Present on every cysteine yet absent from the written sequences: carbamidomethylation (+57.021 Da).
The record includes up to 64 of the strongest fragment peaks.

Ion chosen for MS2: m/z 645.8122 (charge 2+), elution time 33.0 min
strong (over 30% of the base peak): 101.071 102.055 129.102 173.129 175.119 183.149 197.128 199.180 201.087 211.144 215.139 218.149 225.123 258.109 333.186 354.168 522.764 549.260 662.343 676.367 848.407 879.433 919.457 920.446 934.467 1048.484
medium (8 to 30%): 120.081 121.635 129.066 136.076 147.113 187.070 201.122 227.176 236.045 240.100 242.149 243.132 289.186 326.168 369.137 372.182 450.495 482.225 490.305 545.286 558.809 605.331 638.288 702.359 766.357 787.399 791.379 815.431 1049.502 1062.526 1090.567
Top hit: ELEAGEITDASR, almost certain
PTMs: none | Chemical formula: C52H87N15O23 | Precursor error: -0.1 ppm | Protein: MGS-like domain-containing protein (ASPBRDRAFT_44222, A0A1L9UI06) | Observed mass: 1289.610 Da
Fragment annotation: a1 = 102.055 | y1 = 175.119 | a2 = 215.139 | b2-H2O = 225.123 | b2 = 243.132 | int(EAG) = 258.109 | y3 = 333.186 | b3-H2O = 354.168 | b5-H2O = 482.225 | y5 = 549.260 | y6 = 662.343 | y7 = 791.379 | y8 = 848.407 | y10 = 1048.484

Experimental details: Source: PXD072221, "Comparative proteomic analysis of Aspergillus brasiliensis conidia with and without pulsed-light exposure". Species of origin: Aspergillus brasiliensis CBS 101740. The sample: strain: CBS 101740; material: conidia; treatment: untreated control; dose: 0 J/cm2. Peptides were produced with trypsin as the protease. The instrument used was Q Exactive HF.